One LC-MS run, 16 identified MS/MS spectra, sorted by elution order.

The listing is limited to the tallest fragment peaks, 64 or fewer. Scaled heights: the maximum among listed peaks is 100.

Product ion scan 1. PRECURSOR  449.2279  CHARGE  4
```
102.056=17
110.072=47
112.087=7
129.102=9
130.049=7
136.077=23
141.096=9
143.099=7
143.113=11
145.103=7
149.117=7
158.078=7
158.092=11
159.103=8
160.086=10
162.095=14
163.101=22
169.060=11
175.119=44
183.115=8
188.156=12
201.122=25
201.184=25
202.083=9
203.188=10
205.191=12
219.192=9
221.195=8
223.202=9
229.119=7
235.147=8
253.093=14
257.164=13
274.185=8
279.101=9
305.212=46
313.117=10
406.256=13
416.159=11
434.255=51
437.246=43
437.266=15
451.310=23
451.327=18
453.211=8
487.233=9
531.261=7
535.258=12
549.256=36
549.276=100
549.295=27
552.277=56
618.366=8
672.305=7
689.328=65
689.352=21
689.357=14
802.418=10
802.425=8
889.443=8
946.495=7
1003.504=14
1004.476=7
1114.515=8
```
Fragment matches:
y1 +R	175.12
y2 +V	274.19
y3 +Y	437.25
y4 +D	552.28
y5 +H	689.33
y6 +L	802.42
y7 +S	889.44
y9 +GG	1003.50
b1 +[+304.2054]-E	434.26
b2 +D	549.28
y1-17	158.09
y2-17	257.16
y4-17	535.26
y5-17	672.31
y10-18	1114.52
b2-18	531.26
a1	406.26
internal-SL	201.12
internal-GGS	202.08
internal-DL	229.12
internal-HD	253.09
imm E	102.06
imm H	110.07
imm R-17	112.09
imm Y	136.08
tag ion	305.21
Sequences that fit: {"[+304.2054]-EDLEGGSLHDYVR": "near certain, 99%"}
Mass error: -4.1 ppm
Bonds covered: 10 of 12

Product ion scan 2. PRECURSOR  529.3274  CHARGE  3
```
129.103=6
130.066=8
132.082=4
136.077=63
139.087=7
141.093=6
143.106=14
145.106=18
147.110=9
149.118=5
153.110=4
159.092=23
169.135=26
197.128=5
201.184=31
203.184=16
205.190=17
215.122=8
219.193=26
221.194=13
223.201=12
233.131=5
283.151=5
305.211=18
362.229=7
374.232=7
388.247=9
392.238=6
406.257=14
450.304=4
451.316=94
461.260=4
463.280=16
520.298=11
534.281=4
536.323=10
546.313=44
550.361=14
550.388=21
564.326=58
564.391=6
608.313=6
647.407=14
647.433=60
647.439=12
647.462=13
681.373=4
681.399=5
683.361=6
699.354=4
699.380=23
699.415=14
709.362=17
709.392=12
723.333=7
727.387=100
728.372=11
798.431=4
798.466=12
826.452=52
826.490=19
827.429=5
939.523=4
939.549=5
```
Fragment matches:
y1 +K[+304.2054]	451.32
y2 +V	550.39
y3 +P	647.44
b1 +[+304.2054]-T	406.26
b2 +G	463.28
b3 +T	564.33
b4 +Y	727.39
b5 +V	826.45
b6 +L	939.55
b3-18	546.31
b4-18	709.39
a3	536.32
a5	798.47
internal-PV-28	169.14
internal-PV	197.13
imm Y	136.08
tag ion	305.21
Sequences that fit: {"[+304.2054]-TGTYVLPVK[+304.2054]": "near certain, 99%"}
Mass error: -6.1 ppm
Bonds covered: 8 of 8

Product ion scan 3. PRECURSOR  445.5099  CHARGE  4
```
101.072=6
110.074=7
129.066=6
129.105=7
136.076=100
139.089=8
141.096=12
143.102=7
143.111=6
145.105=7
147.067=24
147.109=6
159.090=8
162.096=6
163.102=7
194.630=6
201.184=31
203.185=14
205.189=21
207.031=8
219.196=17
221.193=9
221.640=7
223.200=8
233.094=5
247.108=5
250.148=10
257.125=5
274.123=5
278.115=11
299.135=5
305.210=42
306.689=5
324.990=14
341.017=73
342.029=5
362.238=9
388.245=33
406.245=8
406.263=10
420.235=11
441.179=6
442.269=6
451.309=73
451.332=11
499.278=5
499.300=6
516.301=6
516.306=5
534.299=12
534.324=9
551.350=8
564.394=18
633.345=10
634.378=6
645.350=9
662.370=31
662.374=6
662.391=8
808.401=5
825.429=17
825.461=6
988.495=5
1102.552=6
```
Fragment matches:
y1 +K[+304.2054]	451.31
y2 +L	564.39
b1 +[+304.2054]-T	406.26
b2 +Q	534.32
b3 +Q	662.37
b4 +Y	825.43
b5 +Y	988.50
b6 +N	1102.55
b2-18	516.31
b3-17	645.35
b4-17	808.40
a3	634.38
imm Y	136.08
tag ion	305.21
Sequences that fit: {"[+304.2054]-TQQYYNILK[+304.2054]": "near certain, 99%"}
Mass error: -4.7 ppm
Bonds covered: 8 of 8

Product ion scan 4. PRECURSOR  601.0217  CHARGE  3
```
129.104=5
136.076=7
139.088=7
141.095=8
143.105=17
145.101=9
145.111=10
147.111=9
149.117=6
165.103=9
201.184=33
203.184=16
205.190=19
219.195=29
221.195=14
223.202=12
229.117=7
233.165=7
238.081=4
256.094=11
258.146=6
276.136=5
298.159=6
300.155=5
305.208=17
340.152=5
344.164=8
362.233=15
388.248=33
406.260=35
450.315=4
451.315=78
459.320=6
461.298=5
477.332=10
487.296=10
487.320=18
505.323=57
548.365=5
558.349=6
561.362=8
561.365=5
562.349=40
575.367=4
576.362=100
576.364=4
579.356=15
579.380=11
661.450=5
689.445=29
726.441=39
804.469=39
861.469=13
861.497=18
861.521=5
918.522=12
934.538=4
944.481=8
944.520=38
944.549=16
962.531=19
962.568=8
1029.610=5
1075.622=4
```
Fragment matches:
y1 +K[+304.2054]	451.32
y2 +Q	579.38
y3 +F	726.44
b1 +[+304.2054]-T	406.26
b2 +V	505.32
b3 +A	576.36
b4 +L	689.45
b5 +D	804.47
b6 +G	861.50
b7 +T	962.53
b8 +L	1075.62
y2-18	561.36
y2-17	562.35
b2-18	487.32
b3-18	558.35
b7-18	944.55
a2	477.33
a3	548.37
a4	661.45
internal-LD	229.12
internal-ALD	300.16
Sequences that fit: {"[+304.2054]-TVALDGTLFQK[+304.2054]": "near certain, 99%"}
Mass error: -9.6 ppm
Bonds covered: 10 of 10

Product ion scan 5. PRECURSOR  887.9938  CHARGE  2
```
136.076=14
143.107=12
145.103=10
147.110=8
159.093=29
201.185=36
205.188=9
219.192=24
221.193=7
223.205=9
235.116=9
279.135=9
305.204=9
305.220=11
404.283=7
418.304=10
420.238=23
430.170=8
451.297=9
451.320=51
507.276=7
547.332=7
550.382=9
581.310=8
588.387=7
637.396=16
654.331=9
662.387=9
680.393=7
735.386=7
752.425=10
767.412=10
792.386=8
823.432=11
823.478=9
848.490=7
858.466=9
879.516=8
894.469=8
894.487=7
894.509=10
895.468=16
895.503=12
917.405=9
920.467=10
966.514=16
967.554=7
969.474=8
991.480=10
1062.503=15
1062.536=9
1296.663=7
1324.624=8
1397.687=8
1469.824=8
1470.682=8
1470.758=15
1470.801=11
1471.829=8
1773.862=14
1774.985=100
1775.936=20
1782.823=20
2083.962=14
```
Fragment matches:
y1 +K[+304.2054]	451.32
y2 +V	550.38
b1 +[+304.2054]-D	420.24
b2 +S	507.28
b3 +F	654.33
b4 +L	767.41
b5 +Q	895.47
b6 +A	966.51
parent	1774.99
Sequences that fit: {"[+304.2054]-DSFLQAMQVK[+304.2054]": "near certain, 99%"}
Mass error: -10.0 ppm
Bonds covered: 8 of 9

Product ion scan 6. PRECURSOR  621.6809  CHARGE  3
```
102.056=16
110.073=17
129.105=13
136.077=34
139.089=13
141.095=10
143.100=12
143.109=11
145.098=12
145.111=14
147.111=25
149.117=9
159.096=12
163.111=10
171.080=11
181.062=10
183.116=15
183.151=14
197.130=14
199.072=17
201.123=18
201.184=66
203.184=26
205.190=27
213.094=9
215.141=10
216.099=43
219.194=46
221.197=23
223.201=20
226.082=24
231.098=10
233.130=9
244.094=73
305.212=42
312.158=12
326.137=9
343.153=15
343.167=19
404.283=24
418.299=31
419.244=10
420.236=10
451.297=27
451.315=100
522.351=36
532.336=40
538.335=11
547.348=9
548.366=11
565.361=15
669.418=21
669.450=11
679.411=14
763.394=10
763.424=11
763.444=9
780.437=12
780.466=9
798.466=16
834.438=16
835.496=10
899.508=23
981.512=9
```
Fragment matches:
y1 +K[+304.2054]	451.32
y2 +N	565.36
b1 +[+304.2054]-I	418.30
b2 +E	547.35
b4 +SE	763.42
b5 +A	834.44
b6 +F	981.51
imm E	102.06
tag ion	305.21
Sequences that fit: {"[+304.2054]-IESEAFFGLNK[+304.2054]": "very likely, 90%"}
Mass error: -10.2 ppm
Bonds covered: 7 of 10

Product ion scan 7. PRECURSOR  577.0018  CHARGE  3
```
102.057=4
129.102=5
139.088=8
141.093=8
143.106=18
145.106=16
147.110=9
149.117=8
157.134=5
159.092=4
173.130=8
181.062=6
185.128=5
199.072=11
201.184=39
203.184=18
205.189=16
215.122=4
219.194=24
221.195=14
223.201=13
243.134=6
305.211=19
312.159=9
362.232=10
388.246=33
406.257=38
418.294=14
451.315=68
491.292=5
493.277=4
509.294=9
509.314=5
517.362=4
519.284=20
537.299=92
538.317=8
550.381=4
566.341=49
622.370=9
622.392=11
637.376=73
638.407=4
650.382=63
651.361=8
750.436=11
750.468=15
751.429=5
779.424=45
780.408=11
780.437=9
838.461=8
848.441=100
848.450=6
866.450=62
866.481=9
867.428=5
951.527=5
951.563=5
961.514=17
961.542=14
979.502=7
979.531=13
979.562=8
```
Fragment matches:
y1 +K[+304.2054]	451.32
y2 +D	566.34
y3 +A	637.38
y4 +I	750.47
b1 +[+304.2054]-T	406.26
b2 +M	537.30
b3 +L	650.38
b4 +E	779.42
b5 +S	866.45
b6 +L	979.53
b2-18	519.28
b5-18	848.45
b6-18	961.54
a2	509.29
a3	622.39
a4	751.43
a5	838.46
internal-IA-28	157.13
internal-IA	185.13
internal-LE	243.13
tag ion	305.21
Sequences that fit: {"[+304.2054]-TMLESLIADK[+304.2054]": "near certain, 99%"}
Mass error: -6.8 ppm
Bonds covered: 9 of 9

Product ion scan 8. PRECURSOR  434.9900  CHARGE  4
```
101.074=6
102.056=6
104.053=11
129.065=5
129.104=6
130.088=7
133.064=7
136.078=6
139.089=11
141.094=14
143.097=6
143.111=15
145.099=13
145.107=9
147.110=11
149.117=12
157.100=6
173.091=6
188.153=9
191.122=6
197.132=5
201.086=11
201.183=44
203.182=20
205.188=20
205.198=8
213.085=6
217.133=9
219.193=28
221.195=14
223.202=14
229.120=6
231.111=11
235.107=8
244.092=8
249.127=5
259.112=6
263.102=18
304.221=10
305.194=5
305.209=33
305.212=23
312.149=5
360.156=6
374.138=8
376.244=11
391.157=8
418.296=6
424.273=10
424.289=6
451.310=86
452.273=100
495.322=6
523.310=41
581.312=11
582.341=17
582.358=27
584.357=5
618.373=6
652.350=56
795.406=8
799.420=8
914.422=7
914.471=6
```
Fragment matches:
y1 +K[+304.2054]	451.31
y2 +M	582.36
b1 +[+304.2054]-F	452.27
b2 +A	523.31
b3 +E	652.35
b4 +F	799.42
a1	424.27
a2	495.32
internal-FDQ	391.16
imm M	104.05
tag ion	305.21
Sequences that fit: {"[+304.2054]-FAEFDQIMK[+304.2054]": "near certain, 99%"}
Mass error: -6.9 ppm
Bonds covered: 6 of 8

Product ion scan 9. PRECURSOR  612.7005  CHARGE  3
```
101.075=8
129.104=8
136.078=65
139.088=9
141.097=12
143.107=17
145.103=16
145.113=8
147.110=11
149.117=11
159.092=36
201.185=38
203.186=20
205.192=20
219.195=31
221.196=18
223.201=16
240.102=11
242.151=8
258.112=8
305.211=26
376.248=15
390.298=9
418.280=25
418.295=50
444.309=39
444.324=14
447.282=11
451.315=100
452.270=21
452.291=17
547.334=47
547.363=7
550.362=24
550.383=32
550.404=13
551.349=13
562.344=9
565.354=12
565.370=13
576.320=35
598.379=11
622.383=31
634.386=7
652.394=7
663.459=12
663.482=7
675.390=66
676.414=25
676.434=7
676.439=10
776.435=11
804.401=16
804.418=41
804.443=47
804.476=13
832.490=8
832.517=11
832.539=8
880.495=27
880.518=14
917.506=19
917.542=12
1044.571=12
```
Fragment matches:
y1 +K[+304.2054]	451.32
y2 +V	550.38
y3 +I	663.48
b1 +[+304.2054]-L	418.30
b2 +E	547.33
b3 +Q	675.39
b4 +E	804.44
b5 +L	917.54
a1	390.30
tag ion	305.21
Sequences that fit: {"[+304.2054]-LEQELQQIVK[+304.2054]": "near certain, 99%"}
Mass error: -9.8 ppm
Bonds covered: 8 of 9

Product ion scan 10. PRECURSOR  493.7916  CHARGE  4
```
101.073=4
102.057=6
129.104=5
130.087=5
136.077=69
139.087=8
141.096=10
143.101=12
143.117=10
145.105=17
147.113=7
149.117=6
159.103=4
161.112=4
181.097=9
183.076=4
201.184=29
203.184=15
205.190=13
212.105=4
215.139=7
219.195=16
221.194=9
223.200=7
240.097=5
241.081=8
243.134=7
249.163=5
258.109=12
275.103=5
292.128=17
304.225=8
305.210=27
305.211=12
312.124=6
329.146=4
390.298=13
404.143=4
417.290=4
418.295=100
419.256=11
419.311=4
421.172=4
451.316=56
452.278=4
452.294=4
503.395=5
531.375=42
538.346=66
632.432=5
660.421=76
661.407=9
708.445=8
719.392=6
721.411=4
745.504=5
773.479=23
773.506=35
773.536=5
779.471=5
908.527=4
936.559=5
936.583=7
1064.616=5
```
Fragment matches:
y1 +K[+304.2054]	451.32
y2 +S	538.35
y4 +GI	708.45
y6 +EA	908.53
b1 +[+304.2054]-L	418.30
b2 +I	531.38
b3 +E	660.42
b4 +L	773.51
b5 +Y	936.56
b6 +Q	1064.62
a1	390.30
a2	503.40
a3	632.43
a4	745.50
internal-IE-28	215.14
internal-QE-18	240.10
internal-IE	243.13
internal-QE	258.11
internal-YQ	292.13
imm Y	136.08
tag ion	305.21
Sequences that fit: {"[+304.2054]-LIELYQEAGISK[+304.2054]": "near certain, 99%"}
Mass error: -6.5 ppm
Bonds covered: 9 of 11

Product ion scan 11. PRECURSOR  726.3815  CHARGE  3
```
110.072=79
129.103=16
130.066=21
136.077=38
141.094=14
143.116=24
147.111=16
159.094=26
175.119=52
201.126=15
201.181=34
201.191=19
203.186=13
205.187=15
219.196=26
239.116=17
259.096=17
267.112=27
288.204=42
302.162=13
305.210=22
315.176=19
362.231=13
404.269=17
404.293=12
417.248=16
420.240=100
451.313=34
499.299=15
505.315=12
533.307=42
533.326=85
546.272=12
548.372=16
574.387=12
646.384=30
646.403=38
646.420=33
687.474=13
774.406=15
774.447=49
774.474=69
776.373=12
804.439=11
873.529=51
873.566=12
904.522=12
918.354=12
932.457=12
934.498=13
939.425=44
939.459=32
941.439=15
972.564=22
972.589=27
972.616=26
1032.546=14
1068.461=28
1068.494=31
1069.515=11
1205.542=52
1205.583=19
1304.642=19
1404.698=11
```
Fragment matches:
y1 +R	175.12
y2 +L	288.20
y3 +E	417.25
y6 +TEE	776.37
y7 +Y	939.43
y8 +E	1068.49
y9 +H	1205.54
b1 +[+304.2054]-D	420.24
b2 +L	533.33
b3 +I	646.40
b4 +Q	774.47
b5 +V	873.53
b6 +V	972.62
imm H	110.07
imm Y	136.08
tag ion	305.21
Sequences that fit: {"[+304.2054]-DLIQVVHEYTEEELR": "near certain, 99%"}
Mass error: -4.2 ppm
Bonds covered: 12 of 14

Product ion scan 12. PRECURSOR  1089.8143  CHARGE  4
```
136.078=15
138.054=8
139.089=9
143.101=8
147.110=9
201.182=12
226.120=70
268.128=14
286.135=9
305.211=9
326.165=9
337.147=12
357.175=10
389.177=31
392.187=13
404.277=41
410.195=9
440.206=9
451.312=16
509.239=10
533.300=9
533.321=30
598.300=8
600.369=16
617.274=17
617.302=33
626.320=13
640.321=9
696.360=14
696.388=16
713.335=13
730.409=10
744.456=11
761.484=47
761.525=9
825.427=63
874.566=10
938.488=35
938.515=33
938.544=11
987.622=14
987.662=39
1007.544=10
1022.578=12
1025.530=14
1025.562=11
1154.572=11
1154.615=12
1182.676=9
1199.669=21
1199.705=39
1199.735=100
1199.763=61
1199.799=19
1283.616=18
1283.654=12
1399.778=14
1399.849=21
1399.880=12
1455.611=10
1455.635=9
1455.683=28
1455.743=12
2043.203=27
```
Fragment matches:
y1 +K[+304.2054]	451.31
y4 +PGR	761.48
y5 +L	874.57
y6 +L	987.66
y8 +PD	1199.74
y8(2+)	600.37
y10 +SI	1399.85
y17	2043.20
b1 +[+304.2054]-V	404.28
b2 +E	533.32
b3 +Y	696.39
b4 +E	825.43
b5 +L	938.52
b6 +S	1025.53
b7 +E	1154.57
b8 +E	1283.62
b10 +GD	1455.68
y4-17	744.46
b6-18	1007.54
internal-PSTA	357.18
internal-PQY	389.18
imm Y	136.08
tag ion	305.21
Sequences that fit: {"[+304.2054]-VEYELSEEGDEPQYLDLPSTATSVSIPDLLPGRK[+304.2054]": "very likely, 90%"}
Mass error: -5.5 ppm
Bonds covered: 16 of 33

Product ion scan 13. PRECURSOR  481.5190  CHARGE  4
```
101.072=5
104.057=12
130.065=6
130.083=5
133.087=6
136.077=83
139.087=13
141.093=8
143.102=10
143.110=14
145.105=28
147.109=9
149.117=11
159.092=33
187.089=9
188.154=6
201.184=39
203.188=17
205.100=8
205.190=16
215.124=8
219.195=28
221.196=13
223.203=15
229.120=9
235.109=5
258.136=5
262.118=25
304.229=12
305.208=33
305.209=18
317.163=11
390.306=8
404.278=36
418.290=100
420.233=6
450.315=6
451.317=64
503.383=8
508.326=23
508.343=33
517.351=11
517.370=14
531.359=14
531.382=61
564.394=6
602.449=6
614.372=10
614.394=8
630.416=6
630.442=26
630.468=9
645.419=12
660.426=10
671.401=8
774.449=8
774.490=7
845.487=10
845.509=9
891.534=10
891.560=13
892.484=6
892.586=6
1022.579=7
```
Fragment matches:
y1 +K[+304.2054]	451.32
y2 +Y	614.37
y4 +MF	892.48
b1 +[+304.2054]-V	404.28
b2 +L	517.37
b3 +Q	645.42
b4 +E	774.45
b5 +A	845.51
imm Q	101.07
imm Y	136.08
imm W	159.09
tag ion	305.21
Sequences that fit: {"[+304.2054]-VLQEAWMFYK[+304.2054]": "near certain, 99%"}
Mass error: -6.1 ppm
Bonds covered: 8 of 9

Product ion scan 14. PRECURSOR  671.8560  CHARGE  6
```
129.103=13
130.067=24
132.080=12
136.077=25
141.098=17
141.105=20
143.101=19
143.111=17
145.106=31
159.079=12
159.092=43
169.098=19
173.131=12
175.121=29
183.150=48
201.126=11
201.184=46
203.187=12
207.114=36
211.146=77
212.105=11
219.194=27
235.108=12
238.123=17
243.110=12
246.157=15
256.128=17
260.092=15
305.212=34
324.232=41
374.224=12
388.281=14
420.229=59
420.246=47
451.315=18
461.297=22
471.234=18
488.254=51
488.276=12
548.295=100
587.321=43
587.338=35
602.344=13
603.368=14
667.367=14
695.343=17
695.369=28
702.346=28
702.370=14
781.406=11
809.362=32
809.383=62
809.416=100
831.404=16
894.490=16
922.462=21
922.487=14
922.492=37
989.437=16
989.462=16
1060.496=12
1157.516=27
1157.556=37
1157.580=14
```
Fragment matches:
y1 +R	175.12
y2 +A	246.16
y4 +NQ	488.25
y5 +V	587.32
y6 +D	702.35
y7 +E	831.40
y9 +SA	989.46
y10 +A	1060.50
y11 +P	1157.56
b1 +[+304.2054]-D	420.25
b2 +Q	548.30
b3 +F	695.37
b4 +N	809.42
b5 +L	922.49
y4-17	471.23
y15-18(2+)	781.41
a3	667.37
internal-PAS	256.13
imm W	159.09
tag ion	305.21
Sequences that fit: {"[+304.2054]-DQFNLISFSGDATQWK[+304.2054]PLLVPASAEDVNQAR": "very likely, 90%"}
Mass error: -4.6 ppm
Bonds covered: 14 of 30

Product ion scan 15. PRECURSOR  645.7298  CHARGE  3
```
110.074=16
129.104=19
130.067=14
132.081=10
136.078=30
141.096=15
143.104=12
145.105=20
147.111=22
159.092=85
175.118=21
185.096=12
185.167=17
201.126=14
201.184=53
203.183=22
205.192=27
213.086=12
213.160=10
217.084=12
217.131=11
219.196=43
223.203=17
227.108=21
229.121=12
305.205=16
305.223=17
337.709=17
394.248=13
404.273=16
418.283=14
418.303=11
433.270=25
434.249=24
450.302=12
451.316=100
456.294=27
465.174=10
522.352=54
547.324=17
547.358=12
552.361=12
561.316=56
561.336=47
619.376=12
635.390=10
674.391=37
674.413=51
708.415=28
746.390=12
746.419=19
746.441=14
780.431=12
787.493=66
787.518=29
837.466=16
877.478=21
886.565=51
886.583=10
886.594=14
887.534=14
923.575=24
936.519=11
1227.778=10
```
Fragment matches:
y1 +K[+304.2054]	451.32
y2 +A	522.35
y4 +EW	837.47
b1 +[+304.2054]-Q	433.27
b2 +Q	561.34
b3 +L	674.41
b4 +L	787.49
b5 +V	886.57
b8 +LVE	1227.78
imm W	159.09
Sequences that fit: {"[+304.2054]-QQLLVLVEWAK[+304.2054]": "near certain, 99%"}
Mass error: -7.2 ppm
Bonds covered: 9 of 10

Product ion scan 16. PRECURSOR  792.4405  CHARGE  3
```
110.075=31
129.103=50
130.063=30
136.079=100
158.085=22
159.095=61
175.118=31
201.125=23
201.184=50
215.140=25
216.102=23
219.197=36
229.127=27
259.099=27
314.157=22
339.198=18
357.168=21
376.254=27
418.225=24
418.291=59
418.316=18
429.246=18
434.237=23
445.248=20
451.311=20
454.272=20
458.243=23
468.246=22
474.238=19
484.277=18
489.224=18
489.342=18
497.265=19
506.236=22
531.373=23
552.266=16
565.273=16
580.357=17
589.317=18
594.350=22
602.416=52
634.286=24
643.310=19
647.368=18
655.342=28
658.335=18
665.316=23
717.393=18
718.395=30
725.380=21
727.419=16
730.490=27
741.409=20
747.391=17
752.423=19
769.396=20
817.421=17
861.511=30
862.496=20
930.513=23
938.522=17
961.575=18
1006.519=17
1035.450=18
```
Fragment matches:
y1 +K[+304.2054]	451.31
y2 +E	580.36
y3 +F	727.42
b1 +[+304.2054]-A	376.25
b2 +L	489.34
b3 +L	602.42
b4 +Q	730.49
b5 +M	861.51
Sequences that fit: {"[+304.2054]-ALLQMVQQFAVDFEK[+304.2054]": "very likely, 90%"}
Mass error: -7.7 ppm
Bonds covered: 8 of 14

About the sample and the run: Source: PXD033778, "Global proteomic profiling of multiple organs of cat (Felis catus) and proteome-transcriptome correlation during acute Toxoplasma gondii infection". The sample was taken from Felis catus. Conditions of this sample: time: 7 days post-infection. Cleavage enzyme: trypsin. Spectra were acquired on TripleTOF 5600.